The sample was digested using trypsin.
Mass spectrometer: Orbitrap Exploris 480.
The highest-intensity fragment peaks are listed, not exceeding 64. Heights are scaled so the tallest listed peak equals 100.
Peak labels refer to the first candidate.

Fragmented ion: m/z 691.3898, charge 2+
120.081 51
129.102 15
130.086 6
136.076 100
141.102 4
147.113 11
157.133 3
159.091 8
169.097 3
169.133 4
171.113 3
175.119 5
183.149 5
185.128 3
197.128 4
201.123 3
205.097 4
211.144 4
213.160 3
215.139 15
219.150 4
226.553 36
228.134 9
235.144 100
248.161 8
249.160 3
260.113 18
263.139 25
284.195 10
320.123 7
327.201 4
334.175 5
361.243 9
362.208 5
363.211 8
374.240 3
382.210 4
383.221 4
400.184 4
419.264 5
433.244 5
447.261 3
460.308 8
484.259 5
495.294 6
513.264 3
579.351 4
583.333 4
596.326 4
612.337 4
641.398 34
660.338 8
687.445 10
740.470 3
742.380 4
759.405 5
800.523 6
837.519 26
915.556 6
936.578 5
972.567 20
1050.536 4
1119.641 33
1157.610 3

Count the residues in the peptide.
12 residues in total.

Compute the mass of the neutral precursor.
Multiplying (m/z − 1.00728) by 2 gives a neutral mass of 1380.765 Da.

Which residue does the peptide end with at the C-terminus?
Lysine (K).

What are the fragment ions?
* 147.113 = y1
* 248.161 = y2
* 361.243 = y3
* 460.308 = y4
* 687.445 = y6
* 800.523 = y7
* 915.556 = y8
* 972.567 = y9
* 1119.641 = y10
* 263.139 = b2
* 129.102 = y1-H2O
* 130.086 = y1-NH3
* 235.144 = a2
* 382.210 = a3
* 197.128 = LT-H2O internal
* 205.097 = FG internal
* 213.160 = LV internal
* 215.139 = LT internal
* 228.134 = IN internal
* 320.123 = FGD internal
* 327.201 = NLV internal
* 400.184 = GDIN internal
* 120.081 = F immonium
* 136.076 = Y immonium

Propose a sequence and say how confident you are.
{"YVFGDINLVLTK": "99%"}
Probable second peptide in the scan: LGIYVPVPGINIK, charge 2, m/z 691.92; its peaks: b2 171.113, b3 284.195, y3 374.240, b4 447.261, y6 641.398, y7 740.470, y8 837.519